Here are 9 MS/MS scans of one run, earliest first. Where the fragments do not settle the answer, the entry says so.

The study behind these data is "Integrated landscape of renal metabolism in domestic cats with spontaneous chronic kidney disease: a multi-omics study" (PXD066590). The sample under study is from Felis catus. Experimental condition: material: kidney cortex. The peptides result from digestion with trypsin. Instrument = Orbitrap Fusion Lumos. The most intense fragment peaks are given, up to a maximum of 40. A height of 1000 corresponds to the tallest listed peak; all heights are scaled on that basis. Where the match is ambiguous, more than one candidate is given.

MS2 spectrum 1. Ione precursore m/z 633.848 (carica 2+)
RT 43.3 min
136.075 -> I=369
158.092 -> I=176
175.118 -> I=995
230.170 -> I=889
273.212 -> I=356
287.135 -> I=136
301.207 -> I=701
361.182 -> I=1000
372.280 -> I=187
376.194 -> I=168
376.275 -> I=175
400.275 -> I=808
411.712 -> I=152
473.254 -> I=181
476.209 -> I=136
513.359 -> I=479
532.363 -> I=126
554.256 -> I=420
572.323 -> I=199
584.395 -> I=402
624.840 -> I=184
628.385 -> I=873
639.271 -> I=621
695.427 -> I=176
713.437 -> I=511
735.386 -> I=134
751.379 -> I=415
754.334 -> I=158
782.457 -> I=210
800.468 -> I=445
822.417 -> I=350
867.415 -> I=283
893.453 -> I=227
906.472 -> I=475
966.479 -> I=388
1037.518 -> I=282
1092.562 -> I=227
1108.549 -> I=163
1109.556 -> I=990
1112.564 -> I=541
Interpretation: (+229.16)-AVLAESYER (firm)
PTMs: a TMT 6/10/11-plex tag on the N-terminus
Protein: Iron-responsive element-binding protein 1 (ACO1, A0ABI7X6T6)
Residues: 827-835
Organism: Felis catus
Stretches of unproven order: Y7-E8
Assigned peaks:
136.075 -> I=369 (immonium Y)
158.092 -> I=176 (y1-NH3)
175.118 -> I=995 (y1)
230.170 -> I=889 (cleaved tag)
273.212 -> I=356 (a1)
287.135 -> I=136 (y2-NH3)
301.207 -> I=701 (b1)
361.182 -> I=1000 (unknown)
372.280 -> I=187 (a2)
376.194 -> I=168 (unknown)
376.275 -> I=175 (unknown)
400.275 -> I=808 (b2)
411.712 -> I=152 (unknown)
473.254 -> I=181 (unknown)
476.209 -> I=136 (unknown)
513.359 -> I=479 (b3)
532.363 -> I=126 (unknown)
554.256 -> I=420 (y4)
572.323 -> I=199 (unknown)
584.395 -> I=402 (b4)
624.840 -> I=184 (p-H2O^2)
628.385 -> I=873 (unknown)
639.271 -> I=621 (unknown)
695.427 -> I=176 (b5-H2O)
713.437 -> I=511 (b5)
735.386 -> I=134 (unknown)
751.379 -> I=415 (unknown)
754.334 -> I=158 (y6)
782.457 -> I=210 (b6-H2O)
800.468 -> I=445 (b6)
822.417 -> I=350 (unknown)
867.415 -> I=283 (y7)
893.453 -> I=227 (unknown)
906.472 -> I=475 (unknown)
966.479 -> I=388 (y8)
1037.518 -> I=282 (unknown)
1092.562 -> I=227 (unknown)
1108.549 -> I=163 (unknown)
1109.556 -> I=990 (unknown)
1112.564 -> I=541 (unknown)

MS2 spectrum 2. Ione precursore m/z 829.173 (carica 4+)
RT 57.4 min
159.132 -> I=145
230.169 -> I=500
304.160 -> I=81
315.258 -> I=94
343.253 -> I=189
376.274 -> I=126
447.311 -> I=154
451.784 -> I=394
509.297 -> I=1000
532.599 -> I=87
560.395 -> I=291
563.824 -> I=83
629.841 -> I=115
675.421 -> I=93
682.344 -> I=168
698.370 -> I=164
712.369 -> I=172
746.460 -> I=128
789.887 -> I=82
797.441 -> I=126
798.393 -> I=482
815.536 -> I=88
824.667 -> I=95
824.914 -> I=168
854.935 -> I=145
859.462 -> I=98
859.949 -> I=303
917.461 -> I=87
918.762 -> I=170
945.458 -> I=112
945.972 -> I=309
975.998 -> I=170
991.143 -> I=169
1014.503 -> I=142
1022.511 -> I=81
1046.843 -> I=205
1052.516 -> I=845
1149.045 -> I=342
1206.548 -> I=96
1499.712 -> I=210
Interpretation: (+229.16)-IHK(+229.16)EC(+57.02)C(+57.02)HGDLLEC(+57.02)ADDRADLAK(+229.16) (firm)
PTMs: a TMT 6/10/11-plex tag on the N-terminus, a TMT 6/10/11-plex tag on K3, carbamidomethylation on C5, carbamidomethylation on C6, carbamidomethylation on C13 and a TMT 6/10/11-plex tag on K22
Protein: Albumin (ALB, P49064)
Residues: 265-286
Organism: Felis catus
Stretches of unproven order: K3-C5, L11-E12, C13-D15
Assigned peaks:
159.132 -> I=145 (unknown)
230.169 -> I=500 (cleaved tag)
304.160 -> I=81 (unknown)
315.258 -> I=94 (a1)
343.253 -> I=189 (b1)
376.274 -> I=126 (y1)
447.311 -> I=154 (y2)
451.784 -> I=394 (y6^2)
509.297 -> I=1000 (y7^2)
532.599 -> I=87 (b9^3)
560.395 -> I=291 (y3)
563.824 -> I=83 (b5^2)
629.841 -> I=115 (unknown)
675.421 -> I=93 (y4)
682.344 -> I=168 (y10^2)
698.370 -> I=164 (unknown)
712.369 -> I=172 (b7^2)
746.460 -> I=128 (y5)
789.887 -> I=82 (b9-NH3^2)
797.441 -> I=126 (unknown)
798.393 -> I=482 (b9^2)
815.536 -> I=88 (unknown)
824.667 -> I=95 (p-H2O^4)
824.914 -> I=168 (p-NH3^4)
854.935 -> I=145 (b10^2)
859.462 -> I=98 (unknown)
859.949 -> I=303 (y13^2)
917.461 -> I=87 (y14^2)
918.762 -> I=170 (b19^3)
945.458 -> I=112 (y20^3)
945.972 -> I=309 (y15^2)
975.998 -> I=170 (b12^2)
991.143 -> I=169 (y21^3)
1014.503 -> I=142 (y16^2)
1022.511 -> I=81 (unknown)
1046.843 -> I=205 (unknown)
1052.516 -> I=845 (unknown)
1149.045 -> I=342 (b15^2)
1206.548 -> I=96 (b16^2)
1499.712 -> I=210 (unknown)

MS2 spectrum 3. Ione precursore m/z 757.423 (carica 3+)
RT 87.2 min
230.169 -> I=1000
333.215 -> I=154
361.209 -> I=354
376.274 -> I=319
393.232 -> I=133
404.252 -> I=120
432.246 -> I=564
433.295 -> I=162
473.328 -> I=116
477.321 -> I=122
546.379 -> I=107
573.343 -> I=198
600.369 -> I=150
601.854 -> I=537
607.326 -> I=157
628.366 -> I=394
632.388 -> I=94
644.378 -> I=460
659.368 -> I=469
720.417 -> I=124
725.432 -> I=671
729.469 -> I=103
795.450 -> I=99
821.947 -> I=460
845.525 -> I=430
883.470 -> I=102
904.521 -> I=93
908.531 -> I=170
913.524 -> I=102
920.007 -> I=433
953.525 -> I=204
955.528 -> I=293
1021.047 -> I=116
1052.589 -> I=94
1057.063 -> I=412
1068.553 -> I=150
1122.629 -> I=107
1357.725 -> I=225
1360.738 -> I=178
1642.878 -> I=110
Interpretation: (+229.16)-MAPVPLDDSNRPASLTK(+229.16) (firm)
PTMs: a TMT 6/10/11-plex tag on the N-terminus and a TMT 6/10/11-plex tag on K17
Protein: BCL2 associated transcription factor 1 (BCLAF1, A0ABI7WVM8)
Residues: 551-567
Organism: Felis catus
Stretches of unproven order: P3-V4, P5-D7, S9-R11, P12-L15
Assigned peaks:
230.169 -> I=1000 (cleaved tag)
333.215 -> I=154 (a1)
361.209 -> I=354 (b1)
376.274 -> I=319 (y1)
393.232 -> I=133 (unknown)
404.252 -> I=120 (a2)
432.246 -> I=564 (b2)
433.295 -> I=162 (unknown)
473.328 -> I=116 (unknown)
477.321 -> I=122 (y2)
546.379 -> I=107 (unknown)
573.343 -> I=198 (unknown)
600.369 -> I=150 (a4)
601.854 -> I=537 (y9^2)
607.326 -> I=157 (unknown)
628.366 -> I=394 (b4)
632.388 -> I=94 (unknown)
644.378 -> I=460 (unknown)
659.368 -> I=469 (y10^2)
720.417 -> I=124 (unknown)
725.432 -> I=671 (unknown)
729.469 -> I=103 (unknown)
795.450 -> I=99 (unknown)
821.947 -> I=460 (y13^2)
845.525 -> I=430 (y6)
883.470 -> I=102 (unknown)
904.521 -> I=93 (unknown)
908.531 -> I=170 (unknown)
913.524 -> I=102 (unknown)
920.007 -> I=433 (y15^2)
953.525 -> I=204 (b7)
955.528 -> I=293 (y16^2)
1021.047 -> I=116 (unknown)
1052.589 -> I=94 (unknown)
1057.063 -> I=412 (unknown)
1068.553 -> I=150 (b8)
1122.629 -> I=107 (unknown)
1357.725 -> I=225 (unknown)
1360.738 -> I=178 (unknown)
1642.878 -> I=110 (y13)
Probably mixed in: (+229.16)-YVDLYGAQK(+229.16)/2 at m/z 757.94, with 607.326 [b3]; 632.388 [y4]; 795.450 [y5]; 883.470 [b5]; 908.531 [y6]; 1122.629 [y8]

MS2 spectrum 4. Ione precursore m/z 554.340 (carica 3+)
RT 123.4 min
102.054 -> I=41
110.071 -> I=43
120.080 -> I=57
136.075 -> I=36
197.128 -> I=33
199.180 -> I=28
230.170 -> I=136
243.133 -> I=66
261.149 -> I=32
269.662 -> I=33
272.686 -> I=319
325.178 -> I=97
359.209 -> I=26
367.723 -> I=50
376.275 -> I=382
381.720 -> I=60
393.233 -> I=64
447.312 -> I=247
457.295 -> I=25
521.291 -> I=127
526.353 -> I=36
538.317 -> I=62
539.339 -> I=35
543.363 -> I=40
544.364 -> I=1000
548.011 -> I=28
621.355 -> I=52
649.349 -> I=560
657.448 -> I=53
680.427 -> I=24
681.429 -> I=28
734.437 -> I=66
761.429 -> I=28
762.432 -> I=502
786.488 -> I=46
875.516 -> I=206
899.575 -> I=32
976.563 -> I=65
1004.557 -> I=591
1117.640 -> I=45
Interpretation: none found

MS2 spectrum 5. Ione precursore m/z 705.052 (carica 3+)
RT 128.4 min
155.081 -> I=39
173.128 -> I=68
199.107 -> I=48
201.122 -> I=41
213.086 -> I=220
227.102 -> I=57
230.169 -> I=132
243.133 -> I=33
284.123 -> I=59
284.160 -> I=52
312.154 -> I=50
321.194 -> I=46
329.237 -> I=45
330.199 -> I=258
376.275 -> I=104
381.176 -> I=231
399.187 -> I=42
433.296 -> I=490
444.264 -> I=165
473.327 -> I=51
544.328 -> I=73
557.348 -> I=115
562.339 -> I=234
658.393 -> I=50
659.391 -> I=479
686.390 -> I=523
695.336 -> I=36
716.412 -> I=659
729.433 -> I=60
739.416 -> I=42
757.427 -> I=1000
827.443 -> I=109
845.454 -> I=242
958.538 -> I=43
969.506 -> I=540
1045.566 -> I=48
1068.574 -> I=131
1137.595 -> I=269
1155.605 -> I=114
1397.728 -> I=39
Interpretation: (+229.16)-VDIEAPDVSLEGPEGK(+229.16) (tentative); (+229.16)-VDLEAPDVSLEGPEGK(+229.16) (tentative)
These differ only by I and L, which have the same mass.
Assigned peaks for the first candidate:
155.081 -> I=39 (int GP)
173.128 -> I=68 (int SL-CO)
199.107 -> I=48 (int PE-CO)
201.122 -> I=41 (int SL)
213.086 -> I=220 (int PD)
227.102 -> I=57 (int PE)
230.169 -> I=132 (cleaved tag)
243.133 -> I=33 (int IE)
284.123 -> I=59 (int APD)
284.160 -> I=52 (unknown)
312.154 -> I=50 (int PDV)
321.194 -> I=46 (y4-H2O^2)
329.237 -> I=45 (b1)
330.199 -> I=258 (y4^2)
376.275 -> I=104 (y1)
381.176 -> I=231 (unknown)
399.187 -> I=42 (int PDVS)
433.296 -> I=490 (y2)
444.264 -> I=165 (b2)
473.327 -> I=51 (unknown)
544.328 -> I=73 (y3-H2O)
557.348 -> I=115 (b3)
562.339 -> I=234 (y3)
658.393 -> I=50 (a4)
659.391 -> I=479 (y4)
686.390 -> I=523 (b4)
695.336 -> I=36 (unknown)
716.412 -> I=659 (y5)
729.433 -> I=60 (a5)
739.416 -> I=42 (b5-H2O)
757.427 -> I=1000 (b5)
827.443 -> I=109 (y6-H2O)
845.454 -> I=242 (y6)
958.538 -> I=43 (y7)
969.506 -> I=540 (b7)
1045.566 -> I=48 (y8)
1068.574 -> I=131 (b8)
1137.595 -> I=269 (b9-H2O)
1155.605 -> I=114 (b9)
1397.728 -> I=39 (b11)

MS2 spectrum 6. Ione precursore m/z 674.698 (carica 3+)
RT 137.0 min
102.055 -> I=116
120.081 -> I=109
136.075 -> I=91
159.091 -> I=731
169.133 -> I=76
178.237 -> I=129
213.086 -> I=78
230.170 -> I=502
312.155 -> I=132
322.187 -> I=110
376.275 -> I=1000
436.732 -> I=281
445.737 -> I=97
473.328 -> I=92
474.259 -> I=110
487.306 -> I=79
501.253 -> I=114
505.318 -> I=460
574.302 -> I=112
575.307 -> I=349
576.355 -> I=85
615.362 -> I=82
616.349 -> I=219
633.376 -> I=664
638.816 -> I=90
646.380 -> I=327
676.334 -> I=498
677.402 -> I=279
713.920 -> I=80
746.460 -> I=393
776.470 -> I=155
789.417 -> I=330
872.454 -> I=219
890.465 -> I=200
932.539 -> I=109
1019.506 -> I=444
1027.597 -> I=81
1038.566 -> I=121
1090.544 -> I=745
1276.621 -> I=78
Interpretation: (+229.16)-TTEDLTEAWLQEK(+229.16) (firm)
PTMs: a TMT 6/10/11-plex tag on the N-terminus and a TMT 6/10/11-plex tag on K13
Protein: ADF-H domain-containing protein (POLR2E, A0ABI7X4Z5)
Residues: 165-177
Organism: Felis catus
Stretches of unproven order: T1-D4
Assigned peaks:
102.055 -> I=116 (immonium E)
120.081 -> I=109 (unknown)
136.075 -> I=91 (unknown)
159.091 -> I=731 (immonium W)
169.133 -> I=76 (unknown)
178.237 -> I=129 (unknown)
213.086 -> I=78 (unknown)
230.170 -> I=502 (cleaved tag)
312.155 -> I=132 (unknown)
322.187 -> I=110 (unknown)
376.275 -> I=1000 (y1)
436.732 -> I=281 (unknown)
445.737 -> I=97 (unknown)
473.328 -> I=92 (unknown)
474.259 -> I=110 (unknown)
487.306 -> I=79 (y2-H2O)
501.253 -> I=114 (unknown)
505.318 -> I=460 (y2)
574.302 -> I=112 (unknown)
575.307 -> I=349 (unknown)
576.355 -> I=85 (unknown)
615.362 -> I=82 (y3-H2O)
616.349 -> I=219 (y3-NH3)
633.376 -> I=664 (y3)
638.816 -> I=90 (unknown)
646.380 -> I=327 (unknown)
676.334 -> I=498 (b4)
677.402 -> I=279 (unknown)
713.920 -> I=80 (unknown)
746.460 -> I=393 (y4)
776.470 -> I=155 (unknown)
789.417 -> I=330 (b5)
872.454 -> I=219 (b6-H2O)
890.465 -> I=200 (b6)
932.539 -> I=109 (y5)
1019.506 -> I=444 (b7)
1027.597 -> I=81 (unknown)
1038.566 -> I=121 (unknown)
1090.544 -> I=745 (b8)
1276.621 -> I=78 (b9)

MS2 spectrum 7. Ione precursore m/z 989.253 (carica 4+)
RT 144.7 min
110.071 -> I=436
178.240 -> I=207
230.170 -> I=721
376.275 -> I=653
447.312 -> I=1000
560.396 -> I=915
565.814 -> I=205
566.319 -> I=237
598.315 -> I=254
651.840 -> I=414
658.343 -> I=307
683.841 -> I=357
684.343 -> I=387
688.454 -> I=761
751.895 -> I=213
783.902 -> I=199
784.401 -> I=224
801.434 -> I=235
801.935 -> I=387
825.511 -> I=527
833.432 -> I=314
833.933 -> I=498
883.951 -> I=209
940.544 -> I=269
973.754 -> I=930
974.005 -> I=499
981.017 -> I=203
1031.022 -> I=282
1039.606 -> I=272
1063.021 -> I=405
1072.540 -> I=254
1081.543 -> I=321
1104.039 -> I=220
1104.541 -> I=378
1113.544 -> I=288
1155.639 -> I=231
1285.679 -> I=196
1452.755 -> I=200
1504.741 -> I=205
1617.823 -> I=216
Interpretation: (+229.16)-M(+15.99)MVDK(+229.16)DGDVTVTNDGATILSMMDVDHQIAK(+229.16) (fair); (+229.16)-MM(+15.99)VDK(+229.16)DGDVTVTNDGATILSMMDVDHQIAK(+229.16) (speculative)
The peaks do not settle the modification site.
Protein: T-complex protein 1 subunit epsilon (CCT5, A0ABI7YZ56)
Residues: 60-89
Organism: Felis catus
Assigned peaks for the first candidate:
110.071 -> I=436 (immonium H)
178.240 -> I=207 (unknown)
230.170 -> I=721 (cleaved tag)
376.275 -> I=653 (y1)
447.312 -> I=1000 (y2)
560.396 -> I=915 (y3)
565.814 -> I=205 (unknown)
566.319 -> I=237 (unknown)
598.315 -> I=254 (unknown)
651.840 -> I=414 (unknown)
658.343 -> I=307 (b4-CH4SO)
683.841 -> I=357 (b8^2)
684.343 -> I=387 (b8^2 iso1)
688.454 -> I=761 (y4)
751.895 -> I=213 (unknown)
783.902 -> I=199 (b10^2)
784.401 -> I=224 (b10^2 iso1)
801.434 -> I=235 (unknown)
801.935 -> I=387 (unknown)
825.511 -> I=527 (y5)
833.432 -> I=314 (b11^2)
833.933 -> I=498 (b11^2 iso1)
883.951 -> I=209 (b12^2)
940.544 -> I=269 (y6)
973.754 -> I=930 (unknown)
974.005 -> I=499 (unknown)
981.017 -> I=203 (unknown)
1031.022 -> I=282 (unknown)
1039.606 -> I=272 (y7)
1063.021 -> I=405 (unknown)
1072.540 -> I=254 (unknown)
1081.543 -> I=321 (unknown)
1104.039 -> I=220 (b17-H2O^2)
1104.541 -> I=378 (b17-NH3^2)
1113.544 -> I=288 (unknown)
1155.639 -> I=231 (unknown)
1285.679 -> I=196 (y9)
1452.755 -> I=200 (unknown)
1504.741 -> I=205 (unknown)
1617.823 -> I=216 (unknown)

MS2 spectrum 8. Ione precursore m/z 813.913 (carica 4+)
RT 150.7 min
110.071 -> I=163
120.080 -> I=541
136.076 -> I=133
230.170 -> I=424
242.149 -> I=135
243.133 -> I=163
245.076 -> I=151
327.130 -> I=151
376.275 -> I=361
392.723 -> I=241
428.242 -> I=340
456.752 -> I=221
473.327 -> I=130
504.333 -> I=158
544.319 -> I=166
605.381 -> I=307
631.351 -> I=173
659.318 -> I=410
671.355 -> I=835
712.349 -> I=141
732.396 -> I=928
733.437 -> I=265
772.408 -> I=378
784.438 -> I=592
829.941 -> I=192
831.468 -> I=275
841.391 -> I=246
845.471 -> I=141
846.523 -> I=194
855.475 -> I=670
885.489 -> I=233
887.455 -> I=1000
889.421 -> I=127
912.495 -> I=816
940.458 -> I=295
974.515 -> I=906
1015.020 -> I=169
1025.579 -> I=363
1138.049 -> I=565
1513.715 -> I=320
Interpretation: (+229.16)-GDGAELIWDK(+229.16)DDPSAMDFVTSAANLR (good)
PTMs: a TMT 6/10/11-plex tag on the N-terminus and a TMT 6/10/11-plex tag on K10
Protein: SUMO-activating enzyme subunit 2 (UBA2, A0ABI7XL37)
Residues: 337-362
Organism: Felis catus
Stretches of unproven order: G1-E5, W8-D11, P13-A15, M16-D17, A22-R26
Assigned peaks:
110.071 -> I=163 (unknown)
120.080 -> I=541 (immonium F)
136.076 -> I=133 (unknown)
230.170 -> I=424 (cleaved tag)
242.149 -> I=135 (unknown)
243.133 -> I=163 (unknown)
245.076 -> I=151 (unknown)
327.130 -> I=151 (unknown)
376.275 -> I=361 (unknown)
392.723 -> I=241 (unknown)
428.242 -> I=340 (unknown)
456.752 -> I=221 (unknown)
473.327 -> I=130 (unknown)
504.333 -> I=158 (unknown)
544.319 -> I=166 (y5)
605.381 -> I=307 (unknown)
631.351 -> I=173 (y6)
659.318 -> I=410 (b5)
671.355 -> I=835 (unknown)
712.349 -> I=141 (unknown)
732.396 -> I=928 (y7)
733.437 -> I=265 (unknown)
772.408 -> I=378 (b6)
784.438 -> I=592 (unknown)
829.941 -> I=192 (b11^2)
831.468 -> I=275 (y8)
841.391 -> I=246 (unknown)
845.471 -> I=141 (unknown)
846.523 -> I=194 (unknown)
855.475 -> I=670 (unknown)
885.489 -> I=233 (b7)
887.455 -> I=1000 (b12^2)
889.421 -> I=127 (unknown)
912.495 -> I=816 (unknown)
940.458 -> I=295 (unknown)
974.515 -> I=906 (unknown)
1015.020 -> I=169 (b15^2)
1025.579 -> I=363 (unknown)
1138.049 -> I=565 (b17^2)
1513.715 -> I=320 (unknown)

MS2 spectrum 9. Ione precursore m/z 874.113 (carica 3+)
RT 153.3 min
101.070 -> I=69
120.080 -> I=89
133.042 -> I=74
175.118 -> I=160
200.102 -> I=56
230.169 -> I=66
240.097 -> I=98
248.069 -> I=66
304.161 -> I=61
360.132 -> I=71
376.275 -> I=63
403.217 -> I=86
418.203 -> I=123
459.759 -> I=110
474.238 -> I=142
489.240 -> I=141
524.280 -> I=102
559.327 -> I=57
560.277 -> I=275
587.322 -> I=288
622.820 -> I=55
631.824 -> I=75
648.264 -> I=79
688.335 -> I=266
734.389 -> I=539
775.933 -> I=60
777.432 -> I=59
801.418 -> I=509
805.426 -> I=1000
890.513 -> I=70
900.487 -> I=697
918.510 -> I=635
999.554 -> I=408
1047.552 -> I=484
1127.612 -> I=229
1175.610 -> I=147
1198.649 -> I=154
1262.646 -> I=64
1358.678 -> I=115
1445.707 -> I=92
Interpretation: (+229.16)-DELFALEQSC(+57.02)AQVVLQAANER (firm)
PTMs: a TMT 6/10/11-plex tag on the N-terminus and carbamidomethylation on C10
Protein: Fascin (FSCN1, A0ABI7WIB7)
Residues: 251-271
Organism: Felis catus
Stretches of unproven order: D1-E2
Assigned peaks:
101.070 -> I=69 (immonium Q)
120.080 -> I=89 (immonium F)
133.042 -> I=74 (immonium C(cam))
175.118 -> I=160 (y1)
200.102 -> I=56 (int AQ)
230.169 -> I=66 (cleaved tag)
240.097 -> I=98 (unknown)
248.069 -> I=66 (int SC(+57.02))
304.161 -> I=61 (y2)
360.132 -> I=71 (int C(+57.02)AQ)
376.275 -> I=63 (unknown)
403.217 -> I=86 (unknown)
418.203 -> I=123 (y3)
459.759 -> I=110 (unknown)
474.238 -> I=142 (b2)
489.240 -> I=141 (y4)
524.280 -> I=102 (unknown)
559.327 -> I=57 (a3)
560.277 -> I=275 (y5)
587.322 -> I=288 (b3)
622.820 -> I=55 (unknown)
631.824 -> I=75 (unknown)
648.264 -> I=79 (unknown)
688.335 -> I=266 (y6)
734.389 -> I=539 (b4)
775.933 -> I=60 (unknown)
777.432 -> I=59 (a5)
801.418 -> I=509 (y7)
805.426 -> I=1000 (b5)
890.513 -> I=70 (a6)
900.487 -> I=697 (y8)
918.510 -> I=635 (b6)
999.554 -> I=408 (y9)
1047.552 -> I=484 (b7)
1127.612 -> I=229 (y10)
1175.610 -> I=147 (b8)
1198.649 -> I=154 (y11)
1262.646 -> I=64 (b9)
1358.678 -> I=115 (y12)
1445.707 -> I=92 (y13)